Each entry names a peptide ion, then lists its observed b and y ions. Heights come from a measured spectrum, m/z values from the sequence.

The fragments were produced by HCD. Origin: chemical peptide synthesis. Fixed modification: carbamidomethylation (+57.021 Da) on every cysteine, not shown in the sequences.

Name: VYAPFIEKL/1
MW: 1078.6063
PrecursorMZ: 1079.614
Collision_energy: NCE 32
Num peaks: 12
260.197 29 y2
263.139 25 b2
334.176 19 b3
389.239 17 y3
431.229 7 b4
502.324 23 y4
578.297 20 b5
649.392 5 y5
691.381 12 b6
746.445 100 y6
817.482 28 y7
820.424 8 b7

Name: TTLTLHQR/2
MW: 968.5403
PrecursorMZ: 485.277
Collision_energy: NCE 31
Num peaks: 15
175.119 15 y1
203.103 42 b2
277.164 7 y4++
303.178 16 y2
316.187 4 b3
327.688 16 y5++
384.230 33 y6++
417.234 6 b4
434.754 17 y7++
440.236 46 y3
553.320 43 y4
654.368 100 y5
667.377 1 b6
767.452 77 y6
868.500 7 y7

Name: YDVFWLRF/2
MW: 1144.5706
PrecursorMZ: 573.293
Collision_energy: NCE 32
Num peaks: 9
166.086 45 y1
279.098 58 b2
322.187 36 y2
378.166 26 b3
435.271 46 y3
621.351 68 y4
768.419 100 y5
867.488 67 y6
982.515 62 y7

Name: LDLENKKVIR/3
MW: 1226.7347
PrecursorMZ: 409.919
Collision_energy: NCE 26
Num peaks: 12
175.119 2 y1
229.118 9 b2
288.203 1 y2
379.256 7 y6++
387.271 4 y3
443.777 9 y7++
500.319 55 y8++
515.366 4 y4
557.833 100 y9++
643.461 2 y5
757.504 3 y6
886.547 1 y7

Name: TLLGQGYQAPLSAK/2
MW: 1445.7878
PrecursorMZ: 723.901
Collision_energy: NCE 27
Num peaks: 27
147.113 6 y1
215.139 100 b2
218.150 9 y2
305.182 15 y3
328.223 22 b3
385.245 8 b4
418.266 2 y4
513.303 8 b5
515.319 59 y5
531.783 12 y10++
560.293 8 y11++
570.325 3 b6
586.356 33 y6
616.835 57 y12++
673.377 3 y13++
714.414 26 y7
733.388 2 b7
861.446 3 b8
877.478 21 y8
932.484 8 b9
934.499 93 y9
1062.558 19 y10
1119.579 92 y11
1142.620 2 b11
1229.652 1 b12
1232.663 35 y12
1300.690 2 b13

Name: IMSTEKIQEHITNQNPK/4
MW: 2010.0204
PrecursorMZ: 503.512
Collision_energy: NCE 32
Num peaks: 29
147.113 5 y1
244.166 39 y2
245.132 9 b2
358.208 9 y3
441.233 5 y11+++
476.254 12 y8++
483.932 2 y12+++
486.267 2 y4
540.775 6 y9++
560.629 15 y14+++
589.639 96 y15+++
589.961 100 b15+++
599.300 5 b10++
600.310 16 y5
604.805 6 y10++
633.319 64 y16+++
661.347 24 y11++
690.349 2 b6
701.358 73 y6
706.366 2 b12++
725.394 30 y12++
763.388 2 b13++
789.915 23 y13++
814.442 29 y7
840.439 15 y14++
883.955 22 y15++
951.501 9 y8
1080.543 3 y9
1208.602 2 y10

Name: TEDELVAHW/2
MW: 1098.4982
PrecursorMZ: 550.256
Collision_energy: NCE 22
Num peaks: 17
205.097 6 y1
231.098 65 b2
342.156 9 y2
346.124 12 b3
413.193 20 y3
448.211 4 b8++
475.167 12 b4
499.733 2 y8++
512.262 26 y4
588.251 9 b5
625.346 18 y5
687.320 5 b6
754.388 13 y6
758.357 2 b7
869.415 100 y7
895.416 7 b8
998.458 5 y8

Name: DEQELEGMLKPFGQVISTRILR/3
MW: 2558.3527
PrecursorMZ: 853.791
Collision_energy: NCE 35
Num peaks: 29
175.119 24 y1
245.077 34 b2
288.203 2 y2
373.135 38 b3
373.238 2 y6++
401.287 2 y3
429.780 2 y7++
479.314 2 y8++
502.178 47 b4
571.854 4 y10++
587.276 3 b10++
615.262 8 b5
645.388 3 y11++
693.914 100 y12++
744.305 2 b6
745.468 2 y6
757.962 41 y13++
801.326 4 b7
814.504 34 y14++
858.552 2 y7
880.024 17 y15++
908.535 91 y16++
932.367 2 b8
973.056 65 y17++
1029.598 36 y18++
1094.120 20 y19++
1142.700 1 y10
1158.149 4 y20++
1386.822 3 y12

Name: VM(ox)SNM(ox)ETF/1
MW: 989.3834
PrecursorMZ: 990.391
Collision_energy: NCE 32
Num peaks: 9
166.086 100 y1
247.111 75 b2
267.134 15 y2
334.143 15 b3
448.186 38 b4
543.212 22 y4
595.221 52 b5
724.264 17 b6
744.287 20 y6

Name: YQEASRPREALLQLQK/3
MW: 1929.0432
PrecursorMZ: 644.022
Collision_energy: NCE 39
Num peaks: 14
147.113 44 y1
275.171 6 y2
292.129 14 b2
421.172 5 b3
559.273 3 b9++
594.791 17 b10++
651.333 44 b11++
707.875 47 b12++
735.342 6 b6
771.905 100 b13++
819.968 7 y14++
828.447 14 b14++
883.997 6 y15++
892.476 12 b15++